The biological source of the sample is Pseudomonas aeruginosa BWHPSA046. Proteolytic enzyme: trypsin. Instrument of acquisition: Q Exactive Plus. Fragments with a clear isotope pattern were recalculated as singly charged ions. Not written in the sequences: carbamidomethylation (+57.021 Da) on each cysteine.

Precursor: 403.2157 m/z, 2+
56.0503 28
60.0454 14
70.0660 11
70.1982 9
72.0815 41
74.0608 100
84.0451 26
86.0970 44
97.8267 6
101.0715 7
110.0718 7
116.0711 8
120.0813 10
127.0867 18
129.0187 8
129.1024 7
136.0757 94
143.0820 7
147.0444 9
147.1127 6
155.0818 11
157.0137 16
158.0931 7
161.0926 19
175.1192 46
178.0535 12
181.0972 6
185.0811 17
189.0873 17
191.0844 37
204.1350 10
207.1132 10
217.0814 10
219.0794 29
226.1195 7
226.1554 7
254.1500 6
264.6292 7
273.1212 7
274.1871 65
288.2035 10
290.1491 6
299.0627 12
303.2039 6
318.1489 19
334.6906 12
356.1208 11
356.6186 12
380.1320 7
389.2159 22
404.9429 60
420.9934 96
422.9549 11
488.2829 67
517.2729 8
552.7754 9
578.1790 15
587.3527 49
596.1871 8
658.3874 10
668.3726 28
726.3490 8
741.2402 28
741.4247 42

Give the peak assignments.
175.1192 y1 +R | 290.1491 y2 +D | 389.2159 y3 +V | 488.2829 y4 +V | 587.3527 y5 +V | 658.3874 y6 +A | 219.0794 b2 +M(+15.99)A | 318.1489 b3 +V | 158.0931 y1-NH3 | 273.1212 y2-NH3 | 155.0818 b2-CH4SO | 254.1500 b3-CH4SO | 191.0844 a2 | 72.0815 imm(V)

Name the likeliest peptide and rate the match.
* M(+15.99)AVVVDR (0.99)

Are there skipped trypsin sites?
None were missed.

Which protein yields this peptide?
Malate synthase G (glcB, Q9I636), residues 663 to 669.

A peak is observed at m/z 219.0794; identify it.
The ion b2 gives the peak at m/z 219.0794; it corresponds to the first 2 residues (MA), charge 1+.